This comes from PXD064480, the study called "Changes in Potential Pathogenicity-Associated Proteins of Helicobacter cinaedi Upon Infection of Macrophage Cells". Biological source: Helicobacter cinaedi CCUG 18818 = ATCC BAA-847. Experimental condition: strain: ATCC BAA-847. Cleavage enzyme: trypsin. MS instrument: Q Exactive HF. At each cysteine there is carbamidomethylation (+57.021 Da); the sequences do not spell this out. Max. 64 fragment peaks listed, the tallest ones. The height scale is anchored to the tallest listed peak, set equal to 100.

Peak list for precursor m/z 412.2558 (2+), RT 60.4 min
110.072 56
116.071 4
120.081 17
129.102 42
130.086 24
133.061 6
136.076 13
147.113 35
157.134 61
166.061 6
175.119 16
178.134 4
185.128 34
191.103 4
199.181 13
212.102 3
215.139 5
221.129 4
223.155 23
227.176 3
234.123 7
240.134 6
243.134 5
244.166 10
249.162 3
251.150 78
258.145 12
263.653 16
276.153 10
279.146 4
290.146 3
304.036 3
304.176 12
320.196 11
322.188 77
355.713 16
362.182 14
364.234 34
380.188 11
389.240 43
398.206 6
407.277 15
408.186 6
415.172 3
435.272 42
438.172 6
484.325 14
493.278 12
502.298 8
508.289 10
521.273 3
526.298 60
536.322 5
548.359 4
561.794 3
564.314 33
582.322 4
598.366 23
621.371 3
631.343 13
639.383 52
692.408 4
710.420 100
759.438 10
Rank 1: IHALELK - 0.50; else HIALELK - 0.25
Fragment annotation (first sequence): 110.072 [immonium H], 129.102 [y1-H2O], 130.086 [y1-NH3], 147.113 [y1], 157.134 [int. AL-CO], 185.128 [int. AL], 215.139 [int. LE-CO], 223.155 [a2], 243.134 [int. LE], 251.150 [b2], 304.176 [b3-H2O], 322.188 [b3], 355.713 [y6++], 389.240 [y3], 407.277 [a4], 435.272 [b4], 536.322 [a5], 564.314 [b5], 692.408 [y6-H2O], 710.420 [y6]